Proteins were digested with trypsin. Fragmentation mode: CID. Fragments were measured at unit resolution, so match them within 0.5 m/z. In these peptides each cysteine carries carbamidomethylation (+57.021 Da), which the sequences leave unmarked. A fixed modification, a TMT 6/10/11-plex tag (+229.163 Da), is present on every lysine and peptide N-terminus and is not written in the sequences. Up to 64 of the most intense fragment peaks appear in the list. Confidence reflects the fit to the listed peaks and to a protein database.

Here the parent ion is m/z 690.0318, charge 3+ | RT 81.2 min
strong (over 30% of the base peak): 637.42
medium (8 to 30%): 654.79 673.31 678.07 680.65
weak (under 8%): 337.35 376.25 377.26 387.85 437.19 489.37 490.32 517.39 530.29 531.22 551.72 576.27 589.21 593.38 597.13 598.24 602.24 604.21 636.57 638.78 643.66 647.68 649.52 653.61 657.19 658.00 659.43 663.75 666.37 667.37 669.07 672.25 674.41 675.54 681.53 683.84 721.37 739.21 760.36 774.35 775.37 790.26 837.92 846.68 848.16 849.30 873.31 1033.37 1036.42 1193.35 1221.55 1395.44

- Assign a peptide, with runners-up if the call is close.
  SNSEIICCTTPSLK
Probability correct: 0.99

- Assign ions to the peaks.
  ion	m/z
y4	673.31
y9(2+)	654.79
b6	873.31
y1	376.25
y4(2+)	337.35
y4 iso1	674.41
y8(2+)	598.24
b5	760.36
b13-H2O(2+)	837.92
b7(2+)	517.39
b9(2+)	647.68
b10	1395.44
y1 iso1	377.26

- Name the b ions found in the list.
  b5, b6, b7, b9 and b10.

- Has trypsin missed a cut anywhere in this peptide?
  Zero.

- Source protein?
  Hepatocyte growth factor receptor (Met, P16056), residues 793 to 806.

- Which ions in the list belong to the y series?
  y1, y4, y8 and y9.